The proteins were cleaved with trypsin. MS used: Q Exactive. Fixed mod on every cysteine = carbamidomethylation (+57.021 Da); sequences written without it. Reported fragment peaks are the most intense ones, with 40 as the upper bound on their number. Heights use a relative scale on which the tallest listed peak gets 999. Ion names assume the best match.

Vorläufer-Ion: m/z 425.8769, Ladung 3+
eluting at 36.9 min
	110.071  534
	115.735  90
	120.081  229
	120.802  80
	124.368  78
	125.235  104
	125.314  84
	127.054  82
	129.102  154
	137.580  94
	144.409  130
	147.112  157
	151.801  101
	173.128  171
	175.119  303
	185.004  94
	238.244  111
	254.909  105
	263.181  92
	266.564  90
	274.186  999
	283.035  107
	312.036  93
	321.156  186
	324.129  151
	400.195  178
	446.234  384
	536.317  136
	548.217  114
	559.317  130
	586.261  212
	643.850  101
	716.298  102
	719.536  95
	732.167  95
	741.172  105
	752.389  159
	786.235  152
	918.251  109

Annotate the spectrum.
175.119 y(1), 274.186 y(2), 446.234 y(4), 559.317 y(5), 400.195 b(3), 586.261 b(5), 324.129 internal HGE, 110.071 immonium H

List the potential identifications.
VYHGEMIGDVR (99%)

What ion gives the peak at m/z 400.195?
m/z 400.195 is due to b(3), that is, the first 3 residues (VYH), charge 1+.